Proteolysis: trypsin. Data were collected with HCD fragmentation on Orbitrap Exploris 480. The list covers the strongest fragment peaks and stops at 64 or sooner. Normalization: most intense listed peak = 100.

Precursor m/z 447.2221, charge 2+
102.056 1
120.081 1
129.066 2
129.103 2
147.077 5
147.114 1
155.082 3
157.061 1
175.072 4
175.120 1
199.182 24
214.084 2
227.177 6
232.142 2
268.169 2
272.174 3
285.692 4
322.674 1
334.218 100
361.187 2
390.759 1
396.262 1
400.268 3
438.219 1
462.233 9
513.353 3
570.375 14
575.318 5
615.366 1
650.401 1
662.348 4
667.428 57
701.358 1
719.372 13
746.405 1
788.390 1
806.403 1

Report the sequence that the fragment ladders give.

With a charge of 2+, the precursor at m/z 447.2221 amounts to 892.430 Da as a neutral molecule.

Start at 19.018 (water plus a proton) and follow the y series from the C-terminus:
y1 175.120: +156.102 = R
y2 232.142: +57.022 = G
y3 361.187: +129.045 = E
y4 462.233: +101.046 = T
y5 575.318: +113.085 = L/I
y6 662.348: +87.030 = S
y7 719.372: +57.024 = G
y8 806.403: +87.031 = S
Last y ion to whole peptide (MH+): 87.03 = S

The match is the peptide SSGSLTEGR. Its calculated mass is 892.425 Da. These steps cannot tell L from I.

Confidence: 99%
Annotated peaks:
102.056  E immonium
147.077  a2
157.061  b2-H2O
175.072  b2
175.120  y1
214.084  b3-H2O
232.142  y2
322.674  y6-H2O 2+
361.187  y3
438.219  precursor-H2O 2+
462.233  y4
575.318  y5
662.348  y6
701.358  y7-H2O
719.372  y7
788.390  y8-H2O
806.403  y8